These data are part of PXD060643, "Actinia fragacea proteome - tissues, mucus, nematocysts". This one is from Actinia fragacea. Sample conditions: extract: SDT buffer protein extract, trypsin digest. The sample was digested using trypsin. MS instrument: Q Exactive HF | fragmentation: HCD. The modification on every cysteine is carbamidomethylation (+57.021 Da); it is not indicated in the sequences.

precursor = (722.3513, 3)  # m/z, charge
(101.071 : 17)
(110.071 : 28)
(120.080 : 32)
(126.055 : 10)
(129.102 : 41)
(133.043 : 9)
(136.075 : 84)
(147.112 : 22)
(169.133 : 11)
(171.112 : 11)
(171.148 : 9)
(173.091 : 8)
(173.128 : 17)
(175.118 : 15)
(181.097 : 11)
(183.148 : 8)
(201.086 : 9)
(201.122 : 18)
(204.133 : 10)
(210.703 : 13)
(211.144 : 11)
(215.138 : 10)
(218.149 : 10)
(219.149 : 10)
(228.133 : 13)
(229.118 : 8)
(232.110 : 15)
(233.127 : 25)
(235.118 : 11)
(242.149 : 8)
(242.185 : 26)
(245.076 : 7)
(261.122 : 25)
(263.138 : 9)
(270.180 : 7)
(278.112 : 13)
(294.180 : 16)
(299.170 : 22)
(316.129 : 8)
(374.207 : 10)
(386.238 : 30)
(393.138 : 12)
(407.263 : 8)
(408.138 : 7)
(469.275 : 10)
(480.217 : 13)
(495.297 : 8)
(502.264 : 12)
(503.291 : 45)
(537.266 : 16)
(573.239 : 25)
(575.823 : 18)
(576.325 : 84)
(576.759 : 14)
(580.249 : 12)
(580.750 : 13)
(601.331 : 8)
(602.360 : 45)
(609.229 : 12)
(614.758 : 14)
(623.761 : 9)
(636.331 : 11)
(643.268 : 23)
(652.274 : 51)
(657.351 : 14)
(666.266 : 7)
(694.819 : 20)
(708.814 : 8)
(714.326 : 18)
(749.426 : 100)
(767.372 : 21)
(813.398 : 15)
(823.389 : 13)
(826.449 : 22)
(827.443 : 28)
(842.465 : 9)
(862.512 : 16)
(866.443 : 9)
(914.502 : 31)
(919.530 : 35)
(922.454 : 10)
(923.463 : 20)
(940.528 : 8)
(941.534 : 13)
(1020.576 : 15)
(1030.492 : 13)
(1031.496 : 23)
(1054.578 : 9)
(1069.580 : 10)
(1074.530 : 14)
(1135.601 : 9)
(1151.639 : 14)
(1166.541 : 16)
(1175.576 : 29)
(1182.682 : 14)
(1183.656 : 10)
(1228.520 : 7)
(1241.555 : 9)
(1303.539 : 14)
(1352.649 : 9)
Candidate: GGIDHPHVGCDTGIFVTNIR, probable, 90%
Modifications: only the fixed ones | Precursor mass error: -7.5 ppm | Share of listed intensity explained: 32% | Source protein: Disks large homolog 1-like (LOC116299640, A0A6P8I6L3) | Observed mass: 2164.032 Da | Order taken from the database: G1-I3, D4-H5, P6-H7, G9-C10, T17-I19
Fragment matches: {"110.071": "immonium H", "120.080": "immonium F", "133.043": "immonium C(cam)", "175.118": "y1", "228.133": "b3", "480.217": "b5", "503.291": "y4", "573.239": "b11^2", "602.360": "y5", "614.758": "b12-H2O^2", "623.761": "b12^2", "643.268": "b13-H2O^2", "652.274": "b13^2", "666.266": "int PHVGCD", "708.814": "b14^2", "714.326": "b7", "749.426": "y6", "813.398": "b8", "862.512": "y7", "919.530": "y8", "1020.576": "y9", "1135.601": "y10", "1228.520": "b12-H2O", "1303.539": "b13", "1352.649": "y12"}